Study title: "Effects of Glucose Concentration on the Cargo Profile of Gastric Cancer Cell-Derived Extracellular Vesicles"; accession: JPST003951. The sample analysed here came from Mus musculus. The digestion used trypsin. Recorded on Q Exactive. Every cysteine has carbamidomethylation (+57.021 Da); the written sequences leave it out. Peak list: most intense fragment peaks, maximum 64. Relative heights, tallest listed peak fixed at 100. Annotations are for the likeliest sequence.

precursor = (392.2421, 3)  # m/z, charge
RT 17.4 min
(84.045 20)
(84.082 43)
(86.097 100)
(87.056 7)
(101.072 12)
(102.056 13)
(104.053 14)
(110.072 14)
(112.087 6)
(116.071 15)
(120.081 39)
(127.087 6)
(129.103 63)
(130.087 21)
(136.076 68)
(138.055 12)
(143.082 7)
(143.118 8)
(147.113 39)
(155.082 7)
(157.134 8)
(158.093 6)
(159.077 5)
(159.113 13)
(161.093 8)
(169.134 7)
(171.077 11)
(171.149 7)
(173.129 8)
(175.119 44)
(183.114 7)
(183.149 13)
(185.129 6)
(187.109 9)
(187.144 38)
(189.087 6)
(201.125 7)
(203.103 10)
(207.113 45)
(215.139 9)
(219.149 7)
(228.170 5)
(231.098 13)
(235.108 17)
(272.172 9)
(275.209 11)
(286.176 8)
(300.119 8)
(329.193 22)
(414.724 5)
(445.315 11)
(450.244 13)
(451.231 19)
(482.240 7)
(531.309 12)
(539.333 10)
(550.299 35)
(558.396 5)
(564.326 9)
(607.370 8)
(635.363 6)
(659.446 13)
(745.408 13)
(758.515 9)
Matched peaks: imm. L/I at 86.097 | y1-H2O at 129.103 | imm. K-NH3 at 84.082 | y1 at 147.113 | y1-NH3 at 130.087 | imm. E-H2O at 84.045 | y6 at 659.446 | imm. E at 102.056 | a2 at 159.113 | y2 at 275.209 | y4 at 445.315 | b2 at 187.109 | y7 at 758.515 | TLA internal at 286.176 | y5 at 558.396
Candidate peptides:
1. VSTEVTLAVKK (very strong)
PTMs: none | Calculated mass: 1173.6969 Da | Error: +6.4 ppm | Share of listed intensity explained: 36% | Bond coverage: 7 of 10 | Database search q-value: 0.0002 | Source protein: Phosphatidylinositol-3-phosphatase SAC1 (Sacm1l, Q9EP69) | Species: Mus musculus | Precursor neutral mass: 1173.704 Da